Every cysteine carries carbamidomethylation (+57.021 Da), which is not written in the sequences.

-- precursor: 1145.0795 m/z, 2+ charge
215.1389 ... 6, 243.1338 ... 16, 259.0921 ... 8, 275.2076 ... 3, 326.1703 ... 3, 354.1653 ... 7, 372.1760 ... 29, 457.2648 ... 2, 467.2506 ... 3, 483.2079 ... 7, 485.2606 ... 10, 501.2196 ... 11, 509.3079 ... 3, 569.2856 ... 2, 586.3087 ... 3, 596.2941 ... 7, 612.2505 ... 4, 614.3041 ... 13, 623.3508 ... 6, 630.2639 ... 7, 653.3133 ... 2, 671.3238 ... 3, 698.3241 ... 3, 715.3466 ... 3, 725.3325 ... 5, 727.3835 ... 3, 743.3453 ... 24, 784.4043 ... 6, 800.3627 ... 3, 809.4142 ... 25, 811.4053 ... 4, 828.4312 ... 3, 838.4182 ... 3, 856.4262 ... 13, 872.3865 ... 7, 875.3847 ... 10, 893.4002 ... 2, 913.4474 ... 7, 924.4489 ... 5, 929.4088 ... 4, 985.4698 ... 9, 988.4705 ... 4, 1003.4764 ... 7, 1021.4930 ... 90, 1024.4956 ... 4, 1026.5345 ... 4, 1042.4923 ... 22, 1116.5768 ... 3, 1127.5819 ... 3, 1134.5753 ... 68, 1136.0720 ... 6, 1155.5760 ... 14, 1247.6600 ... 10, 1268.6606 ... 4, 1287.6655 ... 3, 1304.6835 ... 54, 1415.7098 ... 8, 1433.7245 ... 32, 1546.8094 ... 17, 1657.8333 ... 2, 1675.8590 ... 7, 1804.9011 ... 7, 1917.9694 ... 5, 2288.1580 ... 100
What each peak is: 275.2076 (y2), 509.3079 (y4), 623.3508 (y5), 809.4142 (y7), 924.4489 (y8), 1021.4930 (y9), 1134.5753 (y10), 1247.6600 (y11), 1304.6835 (y12), 1433.7245 (y13), 1546.8094 (y14), 1675.8590 (y15), 1804.9011 (y16), 1917.9694 (y17), 243.1338 (b2), 372.1760 (b3), 485.2606 (b4), 614.3041 (b5), 743.3453 (b6), 856.4262 (b7), 985.4698 (b8), 1042.4923 (b9), 1155.5760 (b10), 1268.6606 (b11), 1003.4764 (y9-H2O), 1116.5768 (y10-H2O), 1287.6655 (y12-NH3), 1415.7098 (y13-H2O), 1657.8333 (y15-H2O), 354.1653 (b3-H2O), 467.2506 (b4-H2O), 596.2941 (b5-H2O), 725.3325 (b6-H2O), 215.1389 (a2), 457.2648 (a4), 586.3087 (a5), 715.3466 (a6), 828.4312 (a7), 1127.5819 (a10), 1136.0720 (p-H2O²⁺), 259.0921 (int. EE), 326.1703 (int. LPD), 501.2196 (int. EELE)
Assignment: IEELEELEGILPDGENSFKK
How sure: 99%
Monoisotopic mass: 2288.1424 Da
Share of listed intensity explained: 75%
Bond coverage: 15 of 19
Source protein: Gelsolin-like domain-containing protein (NEMVEDRAFT_v1g243391, A7S7K4)
Measured neutral mass: 2288.144 Da
Residues whose order the peaks leave open: I1-E2, G14-E15, S17-F18

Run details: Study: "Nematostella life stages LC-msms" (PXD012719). The sample was prepared from Nematostella vectensis. Digestion enzyme: trypsin. Instrument used: Q Exactive. These are deconvoluted peaks, so an ion of higher charge, the precursor included, can appear at its 1+ m/z.